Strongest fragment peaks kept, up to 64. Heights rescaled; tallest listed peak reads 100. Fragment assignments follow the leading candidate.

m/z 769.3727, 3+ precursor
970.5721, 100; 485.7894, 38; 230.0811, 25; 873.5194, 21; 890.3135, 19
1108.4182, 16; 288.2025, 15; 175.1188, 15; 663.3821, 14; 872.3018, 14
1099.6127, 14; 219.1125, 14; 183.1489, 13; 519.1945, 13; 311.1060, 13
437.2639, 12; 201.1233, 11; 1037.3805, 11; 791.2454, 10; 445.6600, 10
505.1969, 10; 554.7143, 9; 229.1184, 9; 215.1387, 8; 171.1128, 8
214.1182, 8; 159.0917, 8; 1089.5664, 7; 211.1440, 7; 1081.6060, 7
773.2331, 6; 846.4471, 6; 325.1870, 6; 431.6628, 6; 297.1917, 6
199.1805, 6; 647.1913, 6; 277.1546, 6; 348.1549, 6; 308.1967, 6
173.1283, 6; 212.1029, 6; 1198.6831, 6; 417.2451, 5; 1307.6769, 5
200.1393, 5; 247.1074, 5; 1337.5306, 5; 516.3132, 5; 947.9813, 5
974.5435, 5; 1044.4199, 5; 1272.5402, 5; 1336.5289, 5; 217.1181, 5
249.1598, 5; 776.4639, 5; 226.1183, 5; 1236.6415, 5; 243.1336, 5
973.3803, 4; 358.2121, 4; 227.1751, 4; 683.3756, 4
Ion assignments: 970.57 = y8 | 485.79 = y8 2+ | 873.52 = y7 | 890.31 = b8 | 1108.42 = b10 | 288.20 = y2 | 175.12 = y1 | 663.38 = y5 | 872.30 = b8-H2O | 1099.61 = y9 | 219.11 = int FA | 183.15 = int PL-CO | 519.19 = b9 2+ | 437.26 = y7 2+ | 201.12 = int VE-CO | 1037.38 = b9 | 791.25 = b7 | 445.66 = b8 2+ | 554.71 = b10 2+ | 229.12 = int VE | 215.14 = int EL-CO | 171.11 = int AV | 211.14 = int PL | 1081.61 = y9-H2O | 773.23 = b7-H2O | 647.19 = b5 | 308.20 = int PPL | 1198.68 = y10 | 417.25 = y3 | 1337.53 = b12 isotope | 516.31 = y4 | 947.98 = y17-NH3 2+ | 1044.42 = b10-CH4SO | 1336.53 = b12 | 776.46 = y6 | 243.13 = int EL | 973.38 = b9-CH4SO | 358.21 = int PLF | 683.38 = int PPLFVE
Potential peptides: {"M[+15.9949]C[+57.0215]SHN[+0.9840]GSVFAVEPPLFVELR": "95%"}
PTMs: oxidation on M1, carbamidomethylation on C2 and deamidation on N5 | Monoisotopic mass: 2305.0871 Da | Precursor mass error: +4.0 ppm | Matched intensity: 74% | Backbone bonds with an ion: 14 of 19 | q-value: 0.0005 | Protein match: Elongation factor P (efp, C7GF78) | Location: 113-132 | Neutral mass: 2305.096 Da | Order not fixed by the main ion series: M1-N5, G6-S7

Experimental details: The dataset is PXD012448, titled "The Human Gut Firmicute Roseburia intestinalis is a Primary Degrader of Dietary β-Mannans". The specimen is from Roseburia intestinalis L1-82. Conditions of this sample: strain: L1-82; genome: PRJNA30005; medium: YCFA with 0.5% acetylated galactoglucomannan; time: mid-exponential phase. Proteins were digested with trypsin. Acquired on Q Exactive with HCD.